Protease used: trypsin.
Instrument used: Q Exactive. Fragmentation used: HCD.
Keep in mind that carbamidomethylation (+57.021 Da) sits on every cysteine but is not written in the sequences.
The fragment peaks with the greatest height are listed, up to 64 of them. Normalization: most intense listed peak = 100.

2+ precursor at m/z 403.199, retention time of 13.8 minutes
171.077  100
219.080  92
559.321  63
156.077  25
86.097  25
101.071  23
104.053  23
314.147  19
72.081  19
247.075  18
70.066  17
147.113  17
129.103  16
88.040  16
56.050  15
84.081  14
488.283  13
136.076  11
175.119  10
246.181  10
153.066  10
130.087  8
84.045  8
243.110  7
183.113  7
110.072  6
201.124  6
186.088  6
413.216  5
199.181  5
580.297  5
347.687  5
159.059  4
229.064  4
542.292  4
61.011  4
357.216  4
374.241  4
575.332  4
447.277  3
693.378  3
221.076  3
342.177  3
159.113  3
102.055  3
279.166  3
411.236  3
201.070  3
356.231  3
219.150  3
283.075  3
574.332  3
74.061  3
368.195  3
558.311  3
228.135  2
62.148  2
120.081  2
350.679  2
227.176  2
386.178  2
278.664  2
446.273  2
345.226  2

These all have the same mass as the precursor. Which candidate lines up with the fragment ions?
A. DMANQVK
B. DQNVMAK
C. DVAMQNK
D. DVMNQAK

A (DMANQVK). Matched b and y ion counts: 6 for A, 1 for B, 1 for C and 1 for D.

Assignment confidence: near certain, 99%
Labelled peaks: 72.081 -> imm(V); 84.045 -> imm(Q-NH3); 84.081 -> imm(K-NH3); 88.040 -> a1; 101.071 -> imm(Q); 104.053 -> imm(M); 129.103 -> y1-H2O; 130.087 -> y1-NH3; 147.113 -> y1; 186.088 -> int AN; 219.080 -> a2; 228.135 -> int QV; 229.064 -> b2-H2O; 243.110 -> int NQ; 246.181 -> y2; 247.075 -> b2; 314.147 -> int ANQ; 342.177 -> int NQV; 356.231 -> y3-H2O; 357.216 -> y3-NH3; 374.241 -> y3; 413.216 -> int ANQV; 488.283 -> y4; 542.292 -> y5-NH3; 559.321 -> y5